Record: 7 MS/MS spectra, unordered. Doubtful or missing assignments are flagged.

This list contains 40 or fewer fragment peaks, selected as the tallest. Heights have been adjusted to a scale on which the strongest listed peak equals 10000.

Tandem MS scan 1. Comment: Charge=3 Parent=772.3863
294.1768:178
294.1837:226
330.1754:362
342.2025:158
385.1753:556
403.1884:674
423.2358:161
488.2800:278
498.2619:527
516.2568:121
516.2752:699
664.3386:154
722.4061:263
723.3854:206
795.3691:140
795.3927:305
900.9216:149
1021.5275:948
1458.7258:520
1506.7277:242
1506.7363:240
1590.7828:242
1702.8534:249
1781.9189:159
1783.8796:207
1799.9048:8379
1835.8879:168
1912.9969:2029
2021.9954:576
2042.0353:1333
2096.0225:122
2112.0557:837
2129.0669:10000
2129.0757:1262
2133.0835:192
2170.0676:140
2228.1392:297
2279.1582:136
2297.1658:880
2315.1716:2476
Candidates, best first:
* SVSELPIMHQDWLNGK(cam)EFK (long shot, 30%)
* SVSELPIMH(cam)QDWLNGKEFK (long shot, 30%)
* SVSELPIMHQD(cam)WLNGKEFK (long shot, 10%)
Fragment ions, assuming the first:
mz,ion
294.1837,y2
385.1753,b4-H2O
403.1884,b4
488.2800,a5
498.2619,b5-H2O
516.2752,b5
795.3927,y12++
1021.5275,y16++
1458.7258,y11
1702.8534,y13
1799.9048,y14
1912.9969,y15
2021.9954,b17
2042.0353,y16
2112.0557,y17-NH3
2129.0669,y17
2228.1392,y18
2315.1716,p

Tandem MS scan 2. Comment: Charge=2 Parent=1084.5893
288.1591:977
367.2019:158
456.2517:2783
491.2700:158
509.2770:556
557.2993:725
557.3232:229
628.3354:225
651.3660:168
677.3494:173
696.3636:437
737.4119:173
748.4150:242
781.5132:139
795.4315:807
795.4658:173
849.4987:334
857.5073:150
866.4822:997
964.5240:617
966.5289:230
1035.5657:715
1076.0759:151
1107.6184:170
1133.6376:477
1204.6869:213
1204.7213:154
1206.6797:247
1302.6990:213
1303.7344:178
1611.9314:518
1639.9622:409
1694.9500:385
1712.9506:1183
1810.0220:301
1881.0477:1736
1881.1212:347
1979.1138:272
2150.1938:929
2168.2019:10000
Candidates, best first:
* LAKGPGGDVAPVAAPAPAATPAPTA (very likely, 90%)
Fragment ions:
mz,ion
288.1591,y3
367.2019,internal TPAP
456.2517,y5
509.2770,internal PAPAAT
557.2993,y6
628.3354,y7
651.3660,b15++
696.3636,b8
795.4315,b9
866.4822,b10
964.5240,y11
1035.5657,y12
1076.0759,p-NH3++
1133.6376,b13
1204.6869,b14
1302.6990,y15
1611.9314,b19
1694.9500,b20-H2O
1712.9506,b20
1810.0220,b21
1881.0477,b22
2168.2019,p

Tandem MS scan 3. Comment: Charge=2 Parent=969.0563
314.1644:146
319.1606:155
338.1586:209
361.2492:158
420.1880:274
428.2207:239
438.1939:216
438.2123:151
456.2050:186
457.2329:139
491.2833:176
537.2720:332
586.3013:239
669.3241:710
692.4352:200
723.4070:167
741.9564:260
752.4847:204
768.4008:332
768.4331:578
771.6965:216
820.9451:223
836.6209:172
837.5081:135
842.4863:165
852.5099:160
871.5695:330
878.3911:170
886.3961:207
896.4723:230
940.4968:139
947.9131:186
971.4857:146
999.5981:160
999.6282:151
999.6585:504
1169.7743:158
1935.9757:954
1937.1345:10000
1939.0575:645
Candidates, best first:
* VN(-nh3)GTTVNVGIQPSKVVITK (long shot, 35%)
Fragment ions:
mz,ion
361.2492,y3
428.2207,a5
438.1939,b5-H2O
456.2050,b5
537.2720,b6-H2O
669.3241,b7
768.4008,b8
871.5695,y8
999.6282,y9
1937.1345,p

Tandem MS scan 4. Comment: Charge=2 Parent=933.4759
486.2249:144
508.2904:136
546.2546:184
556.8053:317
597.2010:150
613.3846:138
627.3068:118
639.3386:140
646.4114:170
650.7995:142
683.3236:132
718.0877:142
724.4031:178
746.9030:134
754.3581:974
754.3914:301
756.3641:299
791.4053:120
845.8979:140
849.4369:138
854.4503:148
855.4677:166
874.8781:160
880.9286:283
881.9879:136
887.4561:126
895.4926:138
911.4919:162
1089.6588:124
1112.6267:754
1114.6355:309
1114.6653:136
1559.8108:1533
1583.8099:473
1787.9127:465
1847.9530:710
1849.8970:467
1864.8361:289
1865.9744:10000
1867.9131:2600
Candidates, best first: none found

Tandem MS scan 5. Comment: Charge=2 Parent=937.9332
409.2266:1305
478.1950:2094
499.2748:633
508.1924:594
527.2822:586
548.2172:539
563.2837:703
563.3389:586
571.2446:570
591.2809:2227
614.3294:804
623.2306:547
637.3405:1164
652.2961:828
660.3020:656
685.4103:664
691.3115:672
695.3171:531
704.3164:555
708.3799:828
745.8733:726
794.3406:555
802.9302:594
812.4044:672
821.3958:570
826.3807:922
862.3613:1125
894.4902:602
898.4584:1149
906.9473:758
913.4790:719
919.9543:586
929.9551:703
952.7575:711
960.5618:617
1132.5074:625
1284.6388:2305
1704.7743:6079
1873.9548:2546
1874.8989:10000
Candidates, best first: no peptide assigned

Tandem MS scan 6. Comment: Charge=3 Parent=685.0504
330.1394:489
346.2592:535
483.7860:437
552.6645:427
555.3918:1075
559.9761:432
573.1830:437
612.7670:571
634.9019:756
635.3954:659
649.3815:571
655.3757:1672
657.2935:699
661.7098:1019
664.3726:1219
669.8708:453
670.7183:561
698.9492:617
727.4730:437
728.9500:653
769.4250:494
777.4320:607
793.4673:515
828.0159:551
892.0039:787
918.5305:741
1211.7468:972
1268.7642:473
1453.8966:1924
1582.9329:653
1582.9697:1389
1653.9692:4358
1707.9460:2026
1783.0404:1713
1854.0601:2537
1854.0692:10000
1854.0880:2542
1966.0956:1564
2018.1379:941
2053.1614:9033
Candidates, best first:
* AQAEAEGK(cam)PSESKKPIVVK (long shot, 10%)
* AQAEAEGKPSESK(cam)KPIVVK (long shot, 10%)
* AQAEAEGKPSESKK(cam)PIVVK (long shot, 10%)
Fragment ions, assuming the first:
mz,ion
555.3918,y5
657.2935,b7
698.9492,y12++
892.0039,y16++
918.5305,y17-H2O++
1211.7468,y11
1453.8966,y13
1582.9329,y14
1653.9692,y15
1783.0404,y16
1854.0601,y17
2053.1614,p

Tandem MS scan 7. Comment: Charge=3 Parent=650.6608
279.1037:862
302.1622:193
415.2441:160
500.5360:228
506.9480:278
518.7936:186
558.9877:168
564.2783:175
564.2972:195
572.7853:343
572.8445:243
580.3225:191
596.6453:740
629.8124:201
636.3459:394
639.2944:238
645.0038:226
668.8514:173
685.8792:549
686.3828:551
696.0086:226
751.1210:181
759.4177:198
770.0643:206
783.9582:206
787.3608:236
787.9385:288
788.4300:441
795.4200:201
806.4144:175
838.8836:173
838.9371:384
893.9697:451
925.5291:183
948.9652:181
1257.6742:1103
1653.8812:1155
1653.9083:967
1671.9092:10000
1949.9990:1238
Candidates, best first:
* YDPGFLIDKAH(cam)TATTSR (long shot, 15%)
* YDPGFLIDK(cam)AHTATTSR (long shot, 15%)
* YDPGFLID(cam)KAHTATTSR (long shot, 5%)
Fragment ions, assuming the first:
mz,ion
279.1037,b2
564.2783,y10-NH3++
572.7853,y10++
636.3459,y6
645.0038,p-NH3+++
685.8792,y12++
686.3828,y12++ M+1
759.4177,y13++
787.9385,y14++
806.4144,b7
893.9697,y16++
1257.6742,y11
1653.8812,y15-H2O
1671.9092,y15
1949.9990,p

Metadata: Sample from Arabidopsis thaliana. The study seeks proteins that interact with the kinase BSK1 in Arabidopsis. Sample details: material: seedlings; time: 10 days; extract: anti-GFP immunoprecipitation. Digested with trypsin. Fragmentation: CID; instrument: timsTOF Pro.